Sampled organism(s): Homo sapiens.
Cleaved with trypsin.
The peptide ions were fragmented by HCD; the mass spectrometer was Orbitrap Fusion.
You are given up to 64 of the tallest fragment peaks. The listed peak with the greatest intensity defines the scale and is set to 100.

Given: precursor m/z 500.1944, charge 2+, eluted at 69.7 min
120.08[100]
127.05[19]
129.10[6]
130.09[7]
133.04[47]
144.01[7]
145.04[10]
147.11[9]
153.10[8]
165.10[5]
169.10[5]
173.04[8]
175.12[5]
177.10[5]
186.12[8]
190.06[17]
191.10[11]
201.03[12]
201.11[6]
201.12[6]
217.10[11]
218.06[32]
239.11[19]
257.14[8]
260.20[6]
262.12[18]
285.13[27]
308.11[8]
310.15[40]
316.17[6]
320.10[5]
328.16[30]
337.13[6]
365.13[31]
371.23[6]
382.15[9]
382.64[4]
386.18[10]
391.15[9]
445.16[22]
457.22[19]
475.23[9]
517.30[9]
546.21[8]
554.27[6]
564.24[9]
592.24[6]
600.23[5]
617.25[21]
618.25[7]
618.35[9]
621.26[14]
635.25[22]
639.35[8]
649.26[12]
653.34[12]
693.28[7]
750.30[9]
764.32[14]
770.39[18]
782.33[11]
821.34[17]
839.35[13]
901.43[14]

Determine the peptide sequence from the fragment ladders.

For precursor m/z 500.1944 and charge 2+: neutral mass 998.374 Da.

Series: y; read from: C-terminus; start: water plus a proton (19.018):
y2 191.10: +172.08 = a gap that may be A + T (this step gives no order)
y3 328.16: +137.06 = H
y4 475.23: +147.07 = F
y5 635.25: +160.02 = C(+57.02)
y6 782.33: +147.08 = F
y7 839.35: +57.02 = G
Interval from the last y ion to the full peptide (MH+): 160.03 = C(+57.02)

b-ion series, N-terminus onward, starting at 1.007 (a proton):
b2 218.06: +217.05 = a gap that may be C(+57.02) + G (this step gives no order)
b3 365.13: +147.07 = F

Partial sequence: C(cam)GFC(cam)FH(172.08 Da).

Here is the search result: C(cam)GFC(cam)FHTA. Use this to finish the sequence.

172.08 = TA (calculated 172.085)
Whole peptide: calculated 998.374 Da, measured 998.374.

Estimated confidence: 99%
Assigned peaks:
* 120.08 = Imm-F
* 133.04 = a_1
* 310.15 = y_3-H2O
* 218.06 = b_2
* 365.13 = b_3
* 328.16 = y_3
* 285.13 = int FH
* 635.25 = y_5
* 445.16 = int C(cam)FH
* 617.25 = y_5-H2O
* 239.11 = int HT
* 457.22 = y_4-H2O
* 190.06 = a_2
* 821.34 = y_7-H2O
* 764.32 = y_6-H2O
* 839.35 = y_7
* 191.10 = y_2
* 782.33 = y_6
* 386.18 = int FHT
* 475.23 = y_4
* 257.14 = int FH-CO
* 308.11 = int FC(cam)
* 546.21 = int C(cam)FHT
* 592.24 = int FC(cam)FH
* 337.13 = a_3